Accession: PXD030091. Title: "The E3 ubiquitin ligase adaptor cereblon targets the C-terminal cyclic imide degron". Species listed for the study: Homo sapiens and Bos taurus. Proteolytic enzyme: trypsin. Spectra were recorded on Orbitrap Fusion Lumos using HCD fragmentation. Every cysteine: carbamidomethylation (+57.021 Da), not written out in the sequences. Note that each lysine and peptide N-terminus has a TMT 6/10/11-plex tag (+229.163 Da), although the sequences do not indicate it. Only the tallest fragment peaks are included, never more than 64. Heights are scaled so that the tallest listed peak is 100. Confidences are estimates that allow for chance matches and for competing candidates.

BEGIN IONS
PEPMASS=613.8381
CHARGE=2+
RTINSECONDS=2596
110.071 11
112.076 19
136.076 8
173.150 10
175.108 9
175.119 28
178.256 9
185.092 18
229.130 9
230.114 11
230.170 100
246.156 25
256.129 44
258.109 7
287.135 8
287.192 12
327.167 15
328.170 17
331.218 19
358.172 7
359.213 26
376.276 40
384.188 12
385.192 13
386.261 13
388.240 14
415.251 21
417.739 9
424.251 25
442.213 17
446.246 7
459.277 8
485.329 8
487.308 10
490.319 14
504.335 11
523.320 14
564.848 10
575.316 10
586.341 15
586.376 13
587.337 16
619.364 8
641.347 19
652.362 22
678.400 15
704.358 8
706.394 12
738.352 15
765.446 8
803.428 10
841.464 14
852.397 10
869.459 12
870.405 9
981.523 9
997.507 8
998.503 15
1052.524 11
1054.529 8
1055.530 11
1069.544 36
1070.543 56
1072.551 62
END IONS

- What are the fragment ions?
  y_1 +R 175.12, y_2 +A 246.16, y_5 +LSE 575.32, y_6 +E 704.36, y_7 +V 803.43, b_1 +G 287.19, b_2 +H 424.25, b_3 +V 523.32, b_4 +E 652.36, b_5 +L 765.45, b_7 +SE 981.52, y_2-NH3 229.13, y_3-NH3 358.17, b_6-H2O^2 417.74, Imm-H 110.07, cleaved tag 230.17

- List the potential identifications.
  GHVELSEAR
Probability: 0.99

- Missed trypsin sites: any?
  None present.

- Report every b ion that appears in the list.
  b1, b2, b3, b4, b5 and b7.